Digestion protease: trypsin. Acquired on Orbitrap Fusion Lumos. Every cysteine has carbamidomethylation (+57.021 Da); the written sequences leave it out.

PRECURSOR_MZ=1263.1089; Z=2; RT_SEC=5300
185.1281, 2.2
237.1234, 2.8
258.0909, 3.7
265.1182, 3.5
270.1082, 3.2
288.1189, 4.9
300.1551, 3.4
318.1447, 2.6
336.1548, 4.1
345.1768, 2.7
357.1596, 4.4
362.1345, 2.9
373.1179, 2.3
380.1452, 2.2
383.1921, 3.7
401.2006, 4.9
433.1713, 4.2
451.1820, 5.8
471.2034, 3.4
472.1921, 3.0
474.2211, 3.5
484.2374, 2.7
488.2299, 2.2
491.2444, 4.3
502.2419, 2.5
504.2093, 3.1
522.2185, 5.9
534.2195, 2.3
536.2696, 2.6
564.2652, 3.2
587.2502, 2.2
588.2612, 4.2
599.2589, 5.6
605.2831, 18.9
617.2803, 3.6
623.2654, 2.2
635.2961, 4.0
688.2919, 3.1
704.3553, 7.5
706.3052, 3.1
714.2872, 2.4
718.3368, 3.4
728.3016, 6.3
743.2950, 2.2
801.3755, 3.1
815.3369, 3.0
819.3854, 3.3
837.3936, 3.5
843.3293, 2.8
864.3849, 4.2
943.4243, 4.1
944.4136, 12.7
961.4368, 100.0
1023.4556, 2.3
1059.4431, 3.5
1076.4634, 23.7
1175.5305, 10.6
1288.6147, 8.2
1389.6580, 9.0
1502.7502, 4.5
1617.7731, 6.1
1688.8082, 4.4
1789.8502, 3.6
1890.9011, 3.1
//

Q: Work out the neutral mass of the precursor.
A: The value is 2524.203 Da, the product of (m/z − 1.00728) and 2.

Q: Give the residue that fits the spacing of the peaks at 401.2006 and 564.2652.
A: The two peaks differ by 163.0646; this matches tyrosine (Y), residue mass 163.0633.

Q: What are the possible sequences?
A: IADTYATTADLTLVDPCVNQESK (99%)

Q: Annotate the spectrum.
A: 185.1281 is b2+; 237.1234 is int(TY-CO); 258.0909 is int(PC); 265.1182 is int(TY); 270.1082 is int(ADT-H2O); 288.1189 is int(ADT); 300.1551 is b3+; 318.1447 is int(TYA-H2O); 336.1548 is int(TYA); 345.1768 is y3-H2O+; 357.1596 is int(PCV); 362.1345 is int(DTY-H2O); 373.1179 is int(DPC); 380.1452 is int(DTY); 383.1921 is b4-H2O+; 401.2006 is b4+; 451.1820 is int(ADTY); 471.2034 is int(PCVN); 474.2211 is y4-NH3+; 491.2444 is y4+; 536.2696 is a5+; 564.2652 is b5+; 588.2612 is y5-NH3+; 599.2589 is int(PCVNQ); 605.2831 is y5+; 635.2961 is b6+; 704.3553 is y6+; 718.3368 is b7-H2O+; 728.3016 is int(PCVNQE); 819.3854 is b8-H2O+; 837.3936 is b8+; 864.3849 is y7+; 943.4243 is y8-H2O+; 944.4136 is y8-NH3+; 961.4368 is y8+; 1023.4556 is b10+; 1059.4431 is y9-NH3+; 1076.4634 is y9+; 1175.5305 is y10+; 1288.6147 is y11+; 1389.6580 is y12+; 1502.7502 is y13+; 1617.7731 is y14+; 1688.8082 is y15+; 1789.8502 is y16+; 1890.9011 is y17+

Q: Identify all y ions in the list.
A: y4, y5, y6, y7, y8, y9, y10, y11, y12, y13, y14, y15, y16 and y17.